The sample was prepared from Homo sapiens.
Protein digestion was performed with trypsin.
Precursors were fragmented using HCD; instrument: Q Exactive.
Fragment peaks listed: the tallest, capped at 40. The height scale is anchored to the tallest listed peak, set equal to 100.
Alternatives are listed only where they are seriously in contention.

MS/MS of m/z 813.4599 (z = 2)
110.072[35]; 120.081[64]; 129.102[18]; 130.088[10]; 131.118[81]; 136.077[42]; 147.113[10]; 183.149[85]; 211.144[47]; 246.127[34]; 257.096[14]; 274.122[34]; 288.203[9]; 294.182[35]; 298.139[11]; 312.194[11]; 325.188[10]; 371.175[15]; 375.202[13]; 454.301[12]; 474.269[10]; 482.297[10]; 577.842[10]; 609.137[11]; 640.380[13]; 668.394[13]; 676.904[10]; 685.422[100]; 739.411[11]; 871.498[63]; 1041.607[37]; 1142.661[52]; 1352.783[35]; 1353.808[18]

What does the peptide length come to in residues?
Residues: 14.

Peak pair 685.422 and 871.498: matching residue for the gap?
Subtraction gives 186.076, which matches the residue mass of tryptophan (W) (186.079).

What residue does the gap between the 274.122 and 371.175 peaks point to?
The observed gap, 97.053, agrees with the residue mass of proline (P), 97.053.

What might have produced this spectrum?
IC[Carbamidomethyl]PLTGLWPINTLK (99%)

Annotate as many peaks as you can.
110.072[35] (?); 120.081[64] (?); 129.102[18] (y1-H2O); 130.088[10] (y1-NH3); 131.118[81] (?); 136.077[42] (?); 147.113[10] (y1); 183.149[85] (internal PL-CO); 211.144[47] (internal PL); 246.127[34] (a2); 257.096[14] (?); 274.122[34] (b2); 288.203[9] (?); 294.182[35] (internal PLT-H2O); 298.139[11] (?); 312.194[11] (internal PLT); 325.188[10] (internal PIN); 371.175[15] (b3); 375.202[13] (?); 454.301[12] (?); 474.269[10] (?); 482.297[10] (internal PLTGL); 577.842[10] (?); 609.137[11] (?); 640.380[13] (?); 668.394[13] (y6-NH3); 676.904[10] (y12^2+); 685.422[100] (y6); 739.411[11] (?); 871.498[63] (y7); 1041.607[37] (y9); 1142.661[52] (y10); 1352.783[35] (y12); 1353.808[18] (?)

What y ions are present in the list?
y1, y6, y7, y9, y10 and y12.

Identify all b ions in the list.
b2 and b3.

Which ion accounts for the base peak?
m/z 685.422: y6, the last 6 residues (PINTLK), charge 1+.